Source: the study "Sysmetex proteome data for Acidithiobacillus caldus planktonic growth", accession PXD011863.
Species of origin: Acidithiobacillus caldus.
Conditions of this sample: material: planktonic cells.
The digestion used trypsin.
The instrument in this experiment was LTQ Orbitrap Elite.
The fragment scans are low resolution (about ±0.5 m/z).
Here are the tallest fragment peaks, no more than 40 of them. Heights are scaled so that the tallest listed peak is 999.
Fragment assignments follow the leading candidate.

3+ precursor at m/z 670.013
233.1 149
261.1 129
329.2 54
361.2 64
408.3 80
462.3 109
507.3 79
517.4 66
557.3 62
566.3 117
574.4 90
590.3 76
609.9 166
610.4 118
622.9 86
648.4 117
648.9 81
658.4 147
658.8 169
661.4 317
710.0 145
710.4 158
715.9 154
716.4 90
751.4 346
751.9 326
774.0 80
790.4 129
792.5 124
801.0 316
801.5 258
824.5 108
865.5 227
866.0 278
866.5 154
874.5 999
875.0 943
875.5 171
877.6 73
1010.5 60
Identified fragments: 874.5: y16++ | 751.4: y14++ | 661.4: y6 | 801.0: y15++ | 865.5: y16-H2O++ | 658.8: y12++ | 609.9: b11++ | 715.9: y13++ | 233.1: a2 | 710.0: b13++ | 790.4: y7 | 261.1: b2 | 566.3: y10++ | 462.3: y4 | 824.5: b15++ | 574.4: b10++ | 622.9: y11++ | 774.0: b14++ | 408.3: b3 | 507.3: b4 | 590.3: y5 | 877.6: b8 | 517.4: b9++ | 361.2: y3 | 557.3: y10-H2O++
Likeliest peptide: FLFVADAIRNAEAQTGER, 0.99
Cleavages seen: 14 of 17 | From protein: Ribulose bisphosphate carboxylase large chain (cbbL, A0A1E7YS71) | Species: Acidithiobacillus caldus | Order not fixed by the main ion series: F1-L2, G16-R18